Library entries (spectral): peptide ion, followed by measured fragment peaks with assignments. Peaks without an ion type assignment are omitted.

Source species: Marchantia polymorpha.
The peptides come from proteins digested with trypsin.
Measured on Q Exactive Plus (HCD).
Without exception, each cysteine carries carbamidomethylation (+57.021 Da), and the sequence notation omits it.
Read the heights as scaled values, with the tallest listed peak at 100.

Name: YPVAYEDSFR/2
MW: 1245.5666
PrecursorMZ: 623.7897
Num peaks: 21
102.055 9 immonium E
120.081 25 immonium F
136.075 75 immonium Y
143.118 12 int. VA-28
169.133 38 int. PV-28
171.112 9 int. VA
175.118 34 y1
197.128 29 int. PV
233.128 25 a2
261.123 35 b2
268.165 17 int. PVA
360.190 7 b3
409.216 16 y3
431.231 9 b4
524.246 10 y4
542.258 43 y9^2+
653.283 16 y5
816.345 40 y6
887.389 100 y7
986.455 56 y8
1083.494 15 y9
How sure: 0.99

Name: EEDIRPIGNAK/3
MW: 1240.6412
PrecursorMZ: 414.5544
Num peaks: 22
102.055 30 a1
112.087 13 immonium R-17
129.102 69 y1-18
130.086 31 y1-17
147.113 46 y1
201.123 33 y2-17
218.150 20 y2
231.097 13 a2
241.081 50 b2-18
268.165 11 int. PIG
300.179 19 y6^2+
356.108 12 b3-18
378.229 98 y7^2+
385.219 21 int. DIR
389.214 38 y4
434.771 100 y8^2+
453.247 13 int. PIGNA
492.285 90 y9^2+
502.298 12 y5
547.804 15 y10-18^2+
599.351 34 y6
625.293 16 b5-18
How sure: 0.99

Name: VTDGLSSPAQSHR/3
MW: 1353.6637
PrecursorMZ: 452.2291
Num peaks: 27
101.071 9 immonium Q
110.072 15 immonium H
143.118 11 int. GL-28
171.112 9 int. GL
173.056 7 int. DG
173.128 62 a2
175.119 34 y1
183.113 15 b2-18
201.123 57 b2
217.082 12 int. TD
258.145 15 int. GLS
274.103 31 int. TDG
286.138 12 int. DGL
312.178 7 y2
348.182 54 y6^2+
373.171 7 b4
391.697 20 y7^2+
399.208 21 y3
435.214 13 y8^2+
520.267 10 y10^2+
527.269 25 y4
577.778 9 y11^2+
598.310 20 y5
695.357 100 y6
782.391 36 y7
869.420 74 y8
1039.525 7 y10
How sure: 0.99

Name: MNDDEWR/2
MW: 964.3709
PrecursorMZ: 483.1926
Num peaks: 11
102.055 8 immonium E
104.053 100 immonium M
175.119 41 y1
229.065 10 b2-17
246.090 10 b2
361.197 30 y2
490.241 24 y3
605.268 22 y4
720.292 51 y5
817.306 28 y6-17
834.336 64 y6
How sure: 0.99

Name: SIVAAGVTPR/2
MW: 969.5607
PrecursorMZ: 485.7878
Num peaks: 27
143.081 6 int. AA
143.118 16 int. VA-28
171.113 18 int. VA
173.128 100 a2
175.119 11 y1
201.123 75 b2
240.134 2 int. GVT-18
242.150 3 int. VAA
255.145 9 y2-17
258.144 2 int. GVT
272.172 7 y2
282.180 2 b3-18
299.171 3 int. VAAG
300.192 25 b3
300.677 2 y6^2+
329.183 3 int. AGVT
353.217 4 b4-18
356.192 4 y3-17
371.229 8 b4
373.219 11 y3
472.289 6 y4
481.275 2 b6-18
529.308 49 y5
600.346 64 y6
653.368 2 y7-18
671.382 78 y7
770.450 67 y8
How sure: 0.99